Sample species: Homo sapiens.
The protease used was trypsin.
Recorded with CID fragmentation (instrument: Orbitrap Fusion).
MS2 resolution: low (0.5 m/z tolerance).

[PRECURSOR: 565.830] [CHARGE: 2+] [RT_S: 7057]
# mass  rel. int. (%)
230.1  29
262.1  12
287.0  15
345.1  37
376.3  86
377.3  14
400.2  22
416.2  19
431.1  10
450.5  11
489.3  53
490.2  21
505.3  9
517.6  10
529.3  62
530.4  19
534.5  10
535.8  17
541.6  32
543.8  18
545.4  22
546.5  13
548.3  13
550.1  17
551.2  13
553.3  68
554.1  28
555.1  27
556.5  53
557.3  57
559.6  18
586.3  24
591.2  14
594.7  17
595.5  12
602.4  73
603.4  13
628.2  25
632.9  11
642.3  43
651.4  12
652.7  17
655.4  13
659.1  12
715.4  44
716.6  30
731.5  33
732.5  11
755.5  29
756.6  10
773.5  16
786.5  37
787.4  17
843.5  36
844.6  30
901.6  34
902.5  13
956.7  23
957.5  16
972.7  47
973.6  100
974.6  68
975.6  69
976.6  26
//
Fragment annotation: {"529.3": "y4", "715.4": "y5", "786.5": "y6", "345.1": "b1", "602.4": "b3", "843.5": "b5", "956.7": "b6", "416.2": "b2 or y3", "556.5": "p-H2O^2", "530.4": "y4 iso1", "603.4": "b3 iso1", "787.4": "y6 iso1", "957.5": "b6 iso1"}
Best match: [+229.1629]-DAWLQLR
Match probability: 95%
Mods: a TMT 6/10/11-plex tag on the N-terminus
Chemical formula: C49[13C]4H84N13[15N]O13
Share of listed intensity explained: 25%
Source protein: Protein phosphatase EYA4 (EYA4, O95677)
Location: 509-515
Taxon: Homo sapiens